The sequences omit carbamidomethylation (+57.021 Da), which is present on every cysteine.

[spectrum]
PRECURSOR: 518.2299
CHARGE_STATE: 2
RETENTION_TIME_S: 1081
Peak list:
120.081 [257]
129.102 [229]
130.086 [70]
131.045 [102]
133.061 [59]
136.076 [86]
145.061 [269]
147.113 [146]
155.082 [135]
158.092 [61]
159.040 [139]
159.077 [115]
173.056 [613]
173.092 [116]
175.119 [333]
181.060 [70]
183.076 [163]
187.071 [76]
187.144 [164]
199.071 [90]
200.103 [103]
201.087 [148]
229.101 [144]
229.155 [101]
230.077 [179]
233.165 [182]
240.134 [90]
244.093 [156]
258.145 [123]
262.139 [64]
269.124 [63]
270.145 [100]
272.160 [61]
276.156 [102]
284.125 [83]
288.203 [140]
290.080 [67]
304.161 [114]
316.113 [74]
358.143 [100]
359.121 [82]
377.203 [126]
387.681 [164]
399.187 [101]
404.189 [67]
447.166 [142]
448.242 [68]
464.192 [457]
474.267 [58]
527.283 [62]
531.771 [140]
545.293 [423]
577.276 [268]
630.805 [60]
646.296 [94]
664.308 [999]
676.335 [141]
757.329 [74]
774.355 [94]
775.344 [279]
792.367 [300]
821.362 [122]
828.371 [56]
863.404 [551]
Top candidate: [+43.0058]-EAQSICER [almost certain, 99%]
Precursor mass error: +0.1 ppm | Backbone bonds with an ion: 7 of 7 | Order not shown by the fragments: none
Fragment ions: 664.31: y5 | 173.06: b1 | 863.40: y7 | 464.19: y3 | 175.12: y1 | 792.37: y6 | 775.34: y6-NH3 | 145.06: a1 | 577.28: y4 | 387.68: y6-H2O++ | 244.09: b2 | 447.17: y3-NH3 | 304.16: y2 | 200.10: internal AQ | 774.36: y6-H2O | 646.30: y5-H2O | 290.08: internal CE | 158.09: y1-NH3

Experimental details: The material is from Homo sapiens. The sample: clinical group: histologically normal; time: adult; material: monocytes; extract: basic reversed-phase peptide fractionation; method: basic reversed-phase fractionation, LTQ Orbitrap Elite; fraction: 03. Proteins were cut into peptides with trypsin. Ions fragmented via HCD.